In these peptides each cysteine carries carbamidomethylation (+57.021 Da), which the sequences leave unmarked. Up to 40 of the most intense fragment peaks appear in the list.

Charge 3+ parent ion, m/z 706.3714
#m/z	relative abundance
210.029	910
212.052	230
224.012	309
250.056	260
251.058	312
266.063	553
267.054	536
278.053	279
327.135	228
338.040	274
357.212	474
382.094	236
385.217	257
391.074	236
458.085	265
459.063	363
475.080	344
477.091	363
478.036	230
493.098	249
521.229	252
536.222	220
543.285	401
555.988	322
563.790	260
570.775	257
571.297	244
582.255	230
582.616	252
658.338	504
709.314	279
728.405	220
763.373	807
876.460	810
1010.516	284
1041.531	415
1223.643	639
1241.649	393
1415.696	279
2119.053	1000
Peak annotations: 543.285 = y5 | 763.373 = y7 | 876.460 = y8 | 1041.531 = b10 | 1241.649 = b12 | 1223.643 = b12-18
Candidate: VGEVSIRGENVTLGYANNPK (confidence 60%)
Precursor neutral mass: 2116.092 Da

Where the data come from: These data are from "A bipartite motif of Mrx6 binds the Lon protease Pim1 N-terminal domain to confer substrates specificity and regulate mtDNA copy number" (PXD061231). This sample is of Saccharomyces cerevisiae origin. The sample: material: mitochondria. The proteins underwent trypsin digestion. Spectrometer: impact II. Peaks come from MaxQuant's processed lists, in which most multiply charged fragments are given as 1+.